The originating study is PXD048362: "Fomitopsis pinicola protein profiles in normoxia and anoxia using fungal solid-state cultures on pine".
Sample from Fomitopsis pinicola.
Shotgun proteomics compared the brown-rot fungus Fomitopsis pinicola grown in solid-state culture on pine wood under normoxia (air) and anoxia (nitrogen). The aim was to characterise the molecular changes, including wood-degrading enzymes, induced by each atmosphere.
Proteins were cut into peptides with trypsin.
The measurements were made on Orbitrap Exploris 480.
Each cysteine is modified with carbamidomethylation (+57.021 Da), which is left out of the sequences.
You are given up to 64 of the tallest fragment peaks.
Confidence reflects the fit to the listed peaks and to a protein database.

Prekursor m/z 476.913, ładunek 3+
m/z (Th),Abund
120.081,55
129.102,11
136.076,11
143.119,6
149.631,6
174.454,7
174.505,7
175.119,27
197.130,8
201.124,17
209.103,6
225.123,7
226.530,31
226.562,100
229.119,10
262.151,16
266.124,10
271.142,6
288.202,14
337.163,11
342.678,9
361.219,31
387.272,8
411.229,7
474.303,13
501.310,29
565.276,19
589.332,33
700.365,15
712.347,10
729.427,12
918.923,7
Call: AGHAIDFQDLVSR - confident
Mods: none
Formula: C62H97N19O20
Theoretical neutral mass: 1427.7157 Da
Bonds covered: 9 of 12
Measured neutral mass: 1427.717 Da
Order taken from the database: A1-H3, I5-D6
Assignments:
ion	m/z
y1	175.119
y2	262.151
y3	361.219
y4	474.303
y5	589.332
b3	266.124
b4	337.163
b6	565.276
b7	712.347
y6-NH3	700.365
internal-ID-CO	201.124
internal-HA	209.103
internal-ID	229.119
Imm-F	120.081